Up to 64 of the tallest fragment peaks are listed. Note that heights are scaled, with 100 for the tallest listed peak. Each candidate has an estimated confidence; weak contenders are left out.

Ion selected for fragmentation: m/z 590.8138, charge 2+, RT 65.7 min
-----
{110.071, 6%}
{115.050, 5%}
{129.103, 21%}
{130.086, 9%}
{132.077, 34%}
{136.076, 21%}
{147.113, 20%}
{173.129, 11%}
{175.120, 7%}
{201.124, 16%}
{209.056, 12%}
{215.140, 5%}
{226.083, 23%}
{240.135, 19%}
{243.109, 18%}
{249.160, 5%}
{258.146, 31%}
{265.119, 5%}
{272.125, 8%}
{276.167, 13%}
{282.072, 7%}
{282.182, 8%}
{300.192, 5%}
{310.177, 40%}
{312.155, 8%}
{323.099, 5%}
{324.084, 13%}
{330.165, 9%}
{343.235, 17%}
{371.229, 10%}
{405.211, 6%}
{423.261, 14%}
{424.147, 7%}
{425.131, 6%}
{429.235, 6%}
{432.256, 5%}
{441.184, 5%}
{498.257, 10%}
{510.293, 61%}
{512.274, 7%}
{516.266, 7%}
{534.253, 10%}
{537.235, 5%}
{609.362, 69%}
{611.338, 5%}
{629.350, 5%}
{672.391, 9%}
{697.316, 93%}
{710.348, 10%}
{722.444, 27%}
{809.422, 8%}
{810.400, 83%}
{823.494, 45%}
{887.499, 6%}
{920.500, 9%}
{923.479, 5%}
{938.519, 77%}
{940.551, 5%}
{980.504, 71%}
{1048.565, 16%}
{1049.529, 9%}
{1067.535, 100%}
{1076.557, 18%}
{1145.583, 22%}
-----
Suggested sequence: NQDTIVSLYK 0.99
Formula: C52H85N13O18; Calculated mass: 1179.6136 Da; Mass error: -0.4 ppm; Share of listed intensity explained: 40%; Cleavages seen: 8 of 9; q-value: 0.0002; Order not shown by the fragments: N1-Q2
Ion assignments: 147.11 (y1), 310.18 (y2), 423.26 (y3), 510.29 (y4), 609.36 (y5), 722.44 (y6), 823.49 (y7), 938.52 (y8), 243.11 (b2), 129.10 (y1-H2O), 130.09 (y1-NH3), 1048.57 (y9-H2O), 226.08 (b2-NH3), 282.18 (internal-IVS-H2O), 300.19 (internal-IVS), 312.16 (internal-DTI-H2O), 330.17 (internal-DTI), 429.24 (internal-DTIV), 136.08 (immonium Y)

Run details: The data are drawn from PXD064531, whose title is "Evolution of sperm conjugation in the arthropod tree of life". Sample details: organism: Cuerna striata; material: spermatostyles (pooled from several males); extract: SDS-PAGE gel slice, in-gel tryptic digest; fraction: gel slice 3. The enzyme used for digestion was trypsin. MS used: Orbitrap Fusion Lumos.